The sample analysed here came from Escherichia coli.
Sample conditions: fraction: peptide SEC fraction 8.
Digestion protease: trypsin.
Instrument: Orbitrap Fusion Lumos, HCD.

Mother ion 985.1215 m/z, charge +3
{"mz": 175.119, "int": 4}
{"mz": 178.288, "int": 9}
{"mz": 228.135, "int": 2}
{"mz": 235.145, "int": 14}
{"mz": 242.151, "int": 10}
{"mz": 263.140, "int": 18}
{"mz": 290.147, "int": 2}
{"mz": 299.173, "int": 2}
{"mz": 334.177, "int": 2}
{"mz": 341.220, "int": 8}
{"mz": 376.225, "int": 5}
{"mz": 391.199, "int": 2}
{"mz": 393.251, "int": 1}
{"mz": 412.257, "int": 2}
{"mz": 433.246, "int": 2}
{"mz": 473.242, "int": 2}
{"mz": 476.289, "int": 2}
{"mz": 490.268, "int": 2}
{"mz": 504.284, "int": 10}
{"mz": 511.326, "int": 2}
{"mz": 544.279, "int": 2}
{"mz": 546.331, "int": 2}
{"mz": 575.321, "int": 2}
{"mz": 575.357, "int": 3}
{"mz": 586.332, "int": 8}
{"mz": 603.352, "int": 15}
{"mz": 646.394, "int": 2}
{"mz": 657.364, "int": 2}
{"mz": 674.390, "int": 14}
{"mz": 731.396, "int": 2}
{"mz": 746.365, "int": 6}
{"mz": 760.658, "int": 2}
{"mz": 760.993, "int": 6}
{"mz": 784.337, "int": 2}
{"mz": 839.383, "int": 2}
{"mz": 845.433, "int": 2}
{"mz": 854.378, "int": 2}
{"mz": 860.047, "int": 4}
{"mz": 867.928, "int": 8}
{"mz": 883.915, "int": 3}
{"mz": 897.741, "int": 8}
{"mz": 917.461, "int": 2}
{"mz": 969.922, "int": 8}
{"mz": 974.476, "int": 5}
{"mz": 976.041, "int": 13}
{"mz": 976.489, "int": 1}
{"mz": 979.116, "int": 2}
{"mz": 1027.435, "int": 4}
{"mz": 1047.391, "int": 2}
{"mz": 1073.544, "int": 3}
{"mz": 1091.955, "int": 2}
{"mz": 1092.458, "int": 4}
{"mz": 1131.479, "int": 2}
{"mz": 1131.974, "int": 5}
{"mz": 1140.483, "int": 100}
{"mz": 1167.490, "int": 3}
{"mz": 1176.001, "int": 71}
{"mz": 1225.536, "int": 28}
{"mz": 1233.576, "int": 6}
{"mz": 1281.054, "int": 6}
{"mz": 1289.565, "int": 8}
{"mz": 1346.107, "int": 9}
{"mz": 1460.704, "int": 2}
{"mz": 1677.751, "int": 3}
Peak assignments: 175.119 (y1); 290.147 (y2); 586.332 (y5); 746.365 (y6); 845.433 (y7); 974.476 (y8); 1073.544 (y9); 1233.576 (y10); 1460.704 (y12); 1677.751 (y14); 839.383 (y14^2); 969.922 (y16^2); 1027.435 (y17^2); 1091.955 (y18^2); 1140.483 (y19^2); 1176.001 (y20^2); 1225.536 (y21^2); 1289.565 (y22^2); 860.047 (y22^3); 1346.107 (y23^2); 897.741 (y23^3); 263.140 (b2); 376.225 (b3); 504.284 (b4); 603.352 (b5); 674.390 (b6); 1131.479 (y19-H2O^2); 1131.974 (y19-NH3^2); 1167.490 (y20-NH3^2); 1281.054 (y22-NH3^2); 657.364 (b6-NH3); 235.145 (a2); 476.289 (a4); 575.357 (a5); 646.394 (a6); 979.116 (p-H2O^3); 228.135 (int QV); 242.151 (int LQ); 299.173 (int QVA); 341.220 (int VLQ); 412.257 (int LQVA); 1092.458 (y18^2+i)
Possible peptides:
- YVLQVAPEDC[Carbamidomethyl]TGC[Carbamidomethyl]NLC[Carbamidomethyl]VEVC[Carbamidomethyl]PAKDR | high
Chemical formula: C122H197N35O42S4 | Monoisotopic mass: 2952.3238 Da | Precursor mass error: +6.4 ppm | Intensity explained: 86% | Bonds covered: 18 of 24 | Source protein: Probable pyruvate-flavodoxin oxidoreductase (ydbK, P52647) | Protein positions: 736-760 | Order taken from the database: Y1-V2, C10-T11, G12-C13, N14-L15, P21-K23